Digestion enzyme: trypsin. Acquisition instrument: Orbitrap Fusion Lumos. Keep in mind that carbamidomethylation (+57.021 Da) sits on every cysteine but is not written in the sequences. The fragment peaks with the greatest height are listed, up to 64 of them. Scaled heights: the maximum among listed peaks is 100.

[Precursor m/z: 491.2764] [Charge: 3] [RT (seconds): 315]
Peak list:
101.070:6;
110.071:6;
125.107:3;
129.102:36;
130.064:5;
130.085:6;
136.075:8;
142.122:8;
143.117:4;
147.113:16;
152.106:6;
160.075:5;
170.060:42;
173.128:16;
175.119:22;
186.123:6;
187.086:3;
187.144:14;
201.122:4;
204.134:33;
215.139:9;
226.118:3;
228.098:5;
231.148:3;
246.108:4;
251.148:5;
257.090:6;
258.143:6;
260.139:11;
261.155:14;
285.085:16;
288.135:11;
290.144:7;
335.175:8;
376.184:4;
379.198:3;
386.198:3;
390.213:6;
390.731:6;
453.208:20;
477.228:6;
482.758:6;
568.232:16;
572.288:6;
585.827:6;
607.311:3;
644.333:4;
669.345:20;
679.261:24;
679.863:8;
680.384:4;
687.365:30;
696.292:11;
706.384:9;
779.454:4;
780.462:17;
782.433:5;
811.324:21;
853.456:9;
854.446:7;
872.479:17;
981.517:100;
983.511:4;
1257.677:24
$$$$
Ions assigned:
101.070,imm Q
129.102,y1-H2O
130.085,y1-NH3
147.113,y1
187.144,a2
215.139,b2
228.098,TSG-H2O internal
246.108,TSG internal
258.143,SGL internal
261.155,y2
376.184,y3
477.228,y4
585.827,y11^2
679.863,y13^2
687.365,y6
872.479,y8
983.511,y9-NH3
1257.677,y12
First choice: LTSGLQGKPLTDNK - high, 99%
Modifications: none
Molecular formula: C63H110N18O22
Intensity explained: 28%
Backbone bonds with an ion: 9 of 13
Precursor neutral mass: 1470.807 Da
Residues whose order the peaks leave open: G4-Q6, G7-K8, P9-L10